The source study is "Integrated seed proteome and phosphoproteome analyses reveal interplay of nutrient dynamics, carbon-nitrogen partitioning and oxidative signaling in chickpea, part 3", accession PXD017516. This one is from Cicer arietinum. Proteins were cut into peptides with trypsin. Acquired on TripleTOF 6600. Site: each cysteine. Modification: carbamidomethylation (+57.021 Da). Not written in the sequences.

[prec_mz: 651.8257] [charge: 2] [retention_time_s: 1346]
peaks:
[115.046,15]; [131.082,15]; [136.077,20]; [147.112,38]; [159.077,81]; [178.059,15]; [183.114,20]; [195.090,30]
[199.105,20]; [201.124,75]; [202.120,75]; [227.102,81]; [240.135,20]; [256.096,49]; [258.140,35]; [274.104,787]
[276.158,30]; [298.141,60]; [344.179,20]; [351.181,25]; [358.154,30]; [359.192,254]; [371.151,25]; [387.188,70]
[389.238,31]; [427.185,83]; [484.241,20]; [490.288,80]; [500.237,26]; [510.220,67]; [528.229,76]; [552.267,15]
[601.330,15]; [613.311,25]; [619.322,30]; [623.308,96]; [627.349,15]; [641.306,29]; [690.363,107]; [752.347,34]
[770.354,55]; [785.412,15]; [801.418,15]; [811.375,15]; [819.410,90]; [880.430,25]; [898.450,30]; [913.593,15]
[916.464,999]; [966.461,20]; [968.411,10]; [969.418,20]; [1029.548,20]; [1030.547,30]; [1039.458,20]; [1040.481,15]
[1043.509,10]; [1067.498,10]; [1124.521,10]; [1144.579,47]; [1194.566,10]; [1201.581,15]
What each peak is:
147.112	y1 +K
276.158	y2 +E
389.238	y3 +I
490.288	y4 +T
690.363	y6 +AE
819.410	y7 +E
916.464	y8 +P
1029.548	y9 +I
1144.579	y10 +D
159.077	b2 +TG
274.104	b3 +D
387.188	b4 +I
484.241	b5 +P
898.450	y8-H2O
256.096	b3-H2O
131.082	a2
359.192	a4
227.102	int. PE
298.141	int. PEA
427.185	int. PEAE
528.229	int. PEAET
Suggested sequence: TGDIPEAETIEK
Estimated confidence: almost certain
Close rivals: none found
Molecular formula: C55H91N13O23
Error: +1.4 ppm
Bond coverage: 9 of 11
Protein match: Uncharacterized protein LOC101491024 (LOC101491024, A0A3Q7X8L0)
Position in protein: 203-214
Neutral mass: 1301.637 Da